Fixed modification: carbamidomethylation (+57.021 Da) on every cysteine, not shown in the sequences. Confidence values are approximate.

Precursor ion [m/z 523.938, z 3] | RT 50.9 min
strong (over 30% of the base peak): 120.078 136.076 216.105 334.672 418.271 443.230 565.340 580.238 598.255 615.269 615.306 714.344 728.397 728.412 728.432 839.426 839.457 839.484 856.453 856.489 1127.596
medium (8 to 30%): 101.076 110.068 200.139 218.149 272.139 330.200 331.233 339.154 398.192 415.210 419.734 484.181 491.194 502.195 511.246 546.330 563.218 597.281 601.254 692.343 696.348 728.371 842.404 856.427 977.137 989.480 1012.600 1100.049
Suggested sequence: SQNIDGVQYFSLAK
Confidence: 0.99
Modifications: none
Share of listed intensity explained: 48%
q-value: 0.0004
Neutral mass: 1568.792 Da
Fragment annotation: y2 = 218.149; y3 = 331.233; y4 = 418.271; y5 = 565.340; y6 = 728.397; y7 = 856.453; b4 = 443.230; b6 = 615.269; b7 = 714.344; b8 = 842.404; y2-H2O = 200.139; y7-NH3 = 839.426; y7-H2O^2 = 419.734; b6-NH3 = 598.255; immonium F = 120.078; immonium Y = 136.076

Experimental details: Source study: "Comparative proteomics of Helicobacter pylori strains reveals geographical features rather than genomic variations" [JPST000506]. Conditions of this sample: organism: Helicobacter pylori. Proteins were digested with trypsin.